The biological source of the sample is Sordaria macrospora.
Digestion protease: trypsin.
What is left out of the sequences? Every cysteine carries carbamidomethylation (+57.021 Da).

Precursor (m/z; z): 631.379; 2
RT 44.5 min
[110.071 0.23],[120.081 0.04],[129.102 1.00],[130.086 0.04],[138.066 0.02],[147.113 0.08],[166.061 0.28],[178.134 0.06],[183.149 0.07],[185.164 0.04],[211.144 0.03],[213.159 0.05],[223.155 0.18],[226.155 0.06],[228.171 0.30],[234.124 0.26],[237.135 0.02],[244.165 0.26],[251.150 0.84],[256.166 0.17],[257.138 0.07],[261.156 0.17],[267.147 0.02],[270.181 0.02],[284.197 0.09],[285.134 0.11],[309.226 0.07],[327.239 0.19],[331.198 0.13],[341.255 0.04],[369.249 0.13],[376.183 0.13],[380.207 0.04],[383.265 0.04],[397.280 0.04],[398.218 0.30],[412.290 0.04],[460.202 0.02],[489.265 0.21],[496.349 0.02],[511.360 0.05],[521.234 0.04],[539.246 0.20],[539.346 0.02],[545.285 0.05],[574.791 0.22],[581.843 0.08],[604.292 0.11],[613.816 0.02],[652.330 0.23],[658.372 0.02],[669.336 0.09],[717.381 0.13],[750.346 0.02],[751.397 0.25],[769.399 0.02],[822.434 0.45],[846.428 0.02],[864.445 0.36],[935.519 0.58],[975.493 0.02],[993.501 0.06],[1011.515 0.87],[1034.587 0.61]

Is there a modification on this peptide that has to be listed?
No, none to report.

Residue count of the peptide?
12 residues in total.

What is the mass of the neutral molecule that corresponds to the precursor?
1260.743 Da, calculated as (m/z − 1.00728) × 2.

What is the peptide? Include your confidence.
VKVLAVLYDGGK - very high

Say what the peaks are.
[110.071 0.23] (?),[120.081 0.04] (?),[129.102 1.00] (y1-H2O+),[130.086 0.04] (y1-NH3+),[138.066 0.02] (?),[147.113 0.08] (y1+),[166.061 0.28] (?),[178.134 0.06] (?),[183.149 0.07] (?),[185.164 0.04] (?),[211.144 0.03] (b2-NH3+),[213.159 0.05] (?),[223.155 0.18] (?),[226.155 0.06] (?),[228.171 0.30] (b2+),[234.124 0.26] (?),[237.135 0.02] (?),[244.165 0.26] (?),[251.150 0.84] (?),[256.166 0.17] (?),[257.138 0.07] (?),[261.156 0.17] (y3+),[267.147 0.02] (?),[270.181 0.02] (?),[284.197 0.09] (internal VLA),[285.134 0.11] (?),[309.226 0.07] (b3-H2O+),[327.239 0.19] (b3+),[331.198 0.13] (?),[341.255 0.04] (internal KVL),[369.249 0.13] (?),[376.183 0.13] (y4+),[380.207 0.04] (?),[383.265 0.04] (internal VLAV),[397.280 0.04] (internal LAVL),[398.218 0.30] (?),[412.290 0.04] (internal KVLA),[460.202 0.02] (?),[489.265 0.21] (?),[496.349 0.02] (?),[511.360 0.05] (b5+),[521.234 0.04] (y5-H2O+),[539.246 0.20] (y5+),[539.346 0.02] (?),[545.285 0.05] (?),[574.791 0.22] (?),[581.843 0.08] (y11++),[604.292 0.11] (?),[613.816 0.02] (?),[652.330 0.23] (y6+),[658.372 0.02] (?),[669.336 0.09] (?),[717.381 0.13] (?),[750.346 0.02] (?),[751.397 0.25] (y7+),[769.399 0.02] (?),[822.434 0.45] (y8+),[846.428 0.02] (?),[864.445 0.36] (?),[935.519 0.58] (y9+),[975.493 0.02] (?),[993.501 0.06] (?),[1011.515 0.87] (?),[1034.587 0.61] (y10+)